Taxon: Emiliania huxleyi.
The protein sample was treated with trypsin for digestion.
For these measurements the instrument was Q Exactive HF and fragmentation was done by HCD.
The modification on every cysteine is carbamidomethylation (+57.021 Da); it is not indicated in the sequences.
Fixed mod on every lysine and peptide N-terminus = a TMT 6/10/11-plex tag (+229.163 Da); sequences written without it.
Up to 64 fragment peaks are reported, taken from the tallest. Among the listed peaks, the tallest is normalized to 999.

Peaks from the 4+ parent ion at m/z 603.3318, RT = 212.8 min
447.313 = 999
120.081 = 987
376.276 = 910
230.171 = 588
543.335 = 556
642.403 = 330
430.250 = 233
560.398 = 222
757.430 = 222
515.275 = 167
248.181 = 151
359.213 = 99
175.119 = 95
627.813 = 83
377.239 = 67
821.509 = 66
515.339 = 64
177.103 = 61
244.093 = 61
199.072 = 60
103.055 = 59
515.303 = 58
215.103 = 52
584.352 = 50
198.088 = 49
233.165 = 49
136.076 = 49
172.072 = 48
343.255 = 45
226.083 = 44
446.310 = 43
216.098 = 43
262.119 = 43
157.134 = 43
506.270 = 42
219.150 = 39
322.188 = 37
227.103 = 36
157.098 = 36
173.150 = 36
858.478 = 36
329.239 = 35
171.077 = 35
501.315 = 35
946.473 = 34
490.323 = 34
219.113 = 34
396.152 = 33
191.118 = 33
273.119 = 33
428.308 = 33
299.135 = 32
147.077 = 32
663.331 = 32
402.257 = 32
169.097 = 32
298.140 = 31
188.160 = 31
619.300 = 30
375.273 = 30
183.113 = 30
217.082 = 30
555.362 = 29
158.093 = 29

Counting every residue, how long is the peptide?
Residues: 20.

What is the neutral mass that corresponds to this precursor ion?
2409.298 Da, the result of (m/z minus 1.00728) times 4.

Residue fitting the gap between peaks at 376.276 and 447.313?
The difference is 71.037, which corresponds to alanine (A), residue mass 71.037.

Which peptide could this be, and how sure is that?
EALVDTNGAGDAFVGGFLAK - 99%

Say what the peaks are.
[(447.313, "y2"), (120.081, "imm. F"), (376.276, "y1"), (230.171, "whole tag"), (543.335, "b3"), (642.403, "b4"), (430.250, "b2"), (560.398, "y3"), (757.430, "b5"), (359.213, "b1"), (821.509, "y6"), (515.339, "a3"), (244.093, "AGD internal"), (199.072, "DT-H2O internal"), (215.103, "VD internal"), (198.088, "TN-H2O internal"), (172.072, "NG internal"), (216.098, "TN internal"), (262.119, "GGF internal"), (157.098, "VG internal"), (858.478, "b6"), (219.113, "AF internal"), (191.118, "AF-CO internal"), (273.119, "TNG internal"), (402.257, "a2"), (217.082, "DT internal")]

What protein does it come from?
Adenosine kinase (EMIHUDRAFT_434127, R1F2Z0), residues 284 to 303.

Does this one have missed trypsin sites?
None were missed.

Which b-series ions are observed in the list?
b1, b2, b3, b4, b5 and b6.

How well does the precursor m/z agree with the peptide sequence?
Calculated m/z: 603.3309; error: +1.5 ppm.